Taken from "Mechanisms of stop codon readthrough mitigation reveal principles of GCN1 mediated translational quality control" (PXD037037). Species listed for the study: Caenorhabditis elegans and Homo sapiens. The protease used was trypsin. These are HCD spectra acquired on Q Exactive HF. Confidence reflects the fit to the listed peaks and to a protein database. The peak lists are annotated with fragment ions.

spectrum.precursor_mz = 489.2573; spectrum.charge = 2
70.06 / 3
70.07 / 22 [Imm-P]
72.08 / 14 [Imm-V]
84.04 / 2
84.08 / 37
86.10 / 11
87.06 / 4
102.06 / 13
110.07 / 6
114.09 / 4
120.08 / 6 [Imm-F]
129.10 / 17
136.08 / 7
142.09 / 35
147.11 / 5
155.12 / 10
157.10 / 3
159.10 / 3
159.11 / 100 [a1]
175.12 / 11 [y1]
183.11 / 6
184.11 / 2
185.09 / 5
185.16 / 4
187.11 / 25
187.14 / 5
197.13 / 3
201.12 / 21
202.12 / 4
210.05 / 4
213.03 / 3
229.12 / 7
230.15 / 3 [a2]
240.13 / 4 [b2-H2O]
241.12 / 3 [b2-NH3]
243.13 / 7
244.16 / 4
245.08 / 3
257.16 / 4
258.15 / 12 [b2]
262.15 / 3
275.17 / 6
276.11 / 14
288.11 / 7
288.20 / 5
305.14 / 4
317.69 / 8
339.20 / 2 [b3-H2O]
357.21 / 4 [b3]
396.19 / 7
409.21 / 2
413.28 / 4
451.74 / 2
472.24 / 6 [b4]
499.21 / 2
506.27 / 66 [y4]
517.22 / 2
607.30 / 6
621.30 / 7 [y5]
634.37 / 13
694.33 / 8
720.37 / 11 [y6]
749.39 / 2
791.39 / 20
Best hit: K(cm)AVDPFSR
Confidence: 75%
Also possible: other (confidence 25%)